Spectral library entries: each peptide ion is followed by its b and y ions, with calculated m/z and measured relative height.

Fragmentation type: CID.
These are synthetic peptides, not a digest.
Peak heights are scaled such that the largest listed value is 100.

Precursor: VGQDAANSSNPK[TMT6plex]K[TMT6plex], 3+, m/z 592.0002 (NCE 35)
652.390:100.0 (y(8)²⁺);
616.872:82.0 (y(7)²⁺);
745.422:69.0 (y(10)²⁺);
559.850:58.0 (y(6)²⁺);
687.909:51.0 (y(9)²⁺);
516.334:26.0 (y(5)²⁺);
542.257:13.0 (b(6));
400.183:10.0 (b(4));
471.220:9.0 (b(5));
837.962:9.0 (y(12)²⁺);
809.452:7.0 (y(11)²⁺);
376.276:6.0 (y(1));
944.407:6.0 (b(10));
285.156:5.0 (b(3));
367.270:3.0 (y(2)²⁺);
656.300:3.0 (b(7));
699.862:3.0 (b(12)²⁺);
830.586:3.0 (y(3));
743.332:2.0 (b(8))

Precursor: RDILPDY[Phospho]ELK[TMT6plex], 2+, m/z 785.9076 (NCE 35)
1073.512:100.0 (y(6));
710.383:76.0 (b(6));
1186.596:71.0 (y(7));
861.432:69.0 (y(4));
498.303:63.0 (b(4));
376.276:59.0 (y(1));
385.219:32.0 (b(3));
272.135:26.0 (b(2));
1195.539:23.0 (b(9));
489.360:20.0 (y(2));
707.857:19.0 (y(9)²⁺);
1414.707:18.0 (y(9));
1299.680:17.0 (y(8));
976.459:12.0 (y(5));
1082.455:11.0 (b(8));
537.260:6.0 (y(6)²⁺);
618.402:6.0 (y(3));
953.413:6.0 (b(7));
595.356:5.0 (b(5));
593.802:4.0 (y(7)²⁺);
477.210:3.0 (b(7)²⁺);
650.344:2.0 (y(8)²⁺);
488.733:1.0 (y(5)²⁺)

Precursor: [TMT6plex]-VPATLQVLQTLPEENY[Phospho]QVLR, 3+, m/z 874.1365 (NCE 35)
1227.541:100.0 (y(9));
841.911:39.0 (y(13)²⁺);
614.274:29.0 (y(9)²⁺);
839.519:15.0 (b(6));
938.587:13.0 (b(7));
670.816:12.0 (y(10)²⁺);
1051.671:12.0 (b(8));
1340.625:11.0 (y(10));
1393.862:10.0 (b(11));
721.340:6.0 (y(11)²⁺);
711.460:5.0 (b(5));
758.360:5.0 (y(5));
785.369:5.0 (y(12)²⁺);
1001.445:5.0 (y(7));
1179.730:5.0 (b(9));
1280.778:5.0 (b(10));
329.239:4.0 (b(1));
598.376:4.0 (b(4));
497.328:3.0 (b(3));
515.330:3.0 (y(4));
891.445:3.0 (y(14)²⁺);
1441.672:3.0 (y(11));
387.271:2.0 (y(3));
1130.488:2.0 (y(8));
1146.585:2.0 (y(19)²⁺);
288.203:1.0 (y(2));
426.291:1.0 (b(2));
1012.017:1.0 (y(16)²⁺);
1062.541:1.0 (y(17)²⁺)